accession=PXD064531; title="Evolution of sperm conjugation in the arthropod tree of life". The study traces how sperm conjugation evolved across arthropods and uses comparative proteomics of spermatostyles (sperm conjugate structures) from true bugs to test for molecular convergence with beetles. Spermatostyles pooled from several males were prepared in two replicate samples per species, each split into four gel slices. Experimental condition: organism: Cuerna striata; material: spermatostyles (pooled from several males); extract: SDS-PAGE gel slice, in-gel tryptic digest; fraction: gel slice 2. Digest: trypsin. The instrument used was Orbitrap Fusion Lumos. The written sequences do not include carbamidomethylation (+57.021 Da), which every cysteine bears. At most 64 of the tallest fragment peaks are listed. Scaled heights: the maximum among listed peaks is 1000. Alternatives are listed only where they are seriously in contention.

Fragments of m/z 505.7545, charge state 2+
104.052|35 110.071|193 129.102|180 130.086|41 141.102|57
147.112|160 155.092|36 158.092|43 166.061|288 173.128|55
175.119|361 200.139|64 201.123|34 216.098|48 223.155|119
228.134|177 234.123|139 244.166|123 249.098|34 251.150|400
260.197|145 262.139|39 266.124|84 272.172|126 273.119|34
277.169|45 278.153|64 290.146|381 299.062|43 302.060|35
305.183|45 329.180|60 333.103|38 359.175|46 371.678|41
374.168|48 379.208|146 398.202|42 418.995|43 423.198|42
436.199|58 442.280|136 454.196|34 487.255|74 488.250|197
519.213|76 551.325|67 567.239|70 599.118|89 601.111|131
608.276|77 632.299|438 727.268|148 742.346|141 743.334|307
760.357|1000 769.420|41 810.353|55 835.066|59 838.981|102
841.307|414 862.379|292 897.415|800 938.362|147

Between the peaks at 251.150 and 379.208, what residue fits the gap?
Here the gap is 128.058, a match for glutamine (Q) with its residue mass of 128.059.

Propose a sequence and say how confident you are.
IHQLNDDR - secure

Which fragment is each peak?
110.071 immonium H, 158.092 y1-NH3, 175.119 y1, 200.139 internal-LN-CO, 223.155 a2, 228.134 internal-LN, 251.150 b2, 266.124 internal-HQ, 273.119 y2-NH3, 290.146 y2, 371.678 y6-H2O^2+, 379.208 b3, 519.213 y4, 632.299 y5, 742.346 y6-H2O, 743.334 y6-NH3, 760.357 y6, 897.415 y7
Likely also present: APNCMCTR/2 at m/z 505.20, with 436.199 y3, 567.239 y4, 727.268 y5, 841.307 y6, 938.362 y7